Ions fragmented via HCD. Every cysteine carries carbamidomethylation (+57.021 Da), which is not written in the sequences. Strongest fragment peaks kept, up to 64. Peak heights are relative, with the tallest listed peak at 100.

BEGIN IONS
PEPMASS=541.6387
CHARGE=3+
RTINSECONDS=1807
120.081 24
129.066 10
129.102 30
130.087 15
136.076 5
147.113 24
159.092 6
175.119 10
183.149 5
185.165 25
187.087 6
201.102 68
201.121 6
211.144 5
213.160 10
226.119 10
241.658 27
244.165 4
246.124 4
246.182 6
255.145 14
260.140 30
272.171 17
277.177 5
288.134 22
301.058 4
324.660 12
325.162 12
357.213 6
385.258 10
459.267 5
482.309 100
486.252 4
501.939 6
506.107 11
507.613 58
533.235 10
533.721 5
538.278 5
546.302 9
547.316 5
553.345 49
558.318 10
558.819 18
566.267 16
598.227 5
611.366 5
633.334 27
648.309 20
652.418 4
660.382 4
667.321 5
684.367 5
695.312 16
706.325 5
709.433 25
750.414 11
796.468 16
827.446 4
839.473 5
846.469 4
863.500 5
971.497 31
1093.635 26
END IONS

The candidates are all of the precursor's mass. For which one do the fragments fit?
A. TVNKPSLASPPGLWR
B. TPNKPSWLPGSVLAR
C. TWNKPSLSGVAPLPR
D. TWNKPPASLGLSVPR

C, TWNKPSLSGVAPLPR. b and y ions matched in the spectrum: 2 for A, 1 for B, 17 for C and 6 for D.

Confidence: 99%
Peak assignments: 175.119: y1 +R, 272.171: y2 +P, 385.258: y3 +L, 482.309: y4 +P, 241.658: y4 2+, 553.345: y5 +A, 277.177: y5 2+, 652.418: y6 +V, 709.433: y7 +G, 796.468: y8 +S, 1093.635: y11 +PSL, 547.316: y11 2+, 611.366: y12 2+ +K, 288.134: b2 +TW, 827.446: b7, 971.497: b9 +SG, 486.252: b9 2+, 255.145: y2-NH3, 260.140: a2, 183.149: int PL-CO, 201.121: int SL, 211.144: int PL, 357.213: int LSGV, 159.092: imm W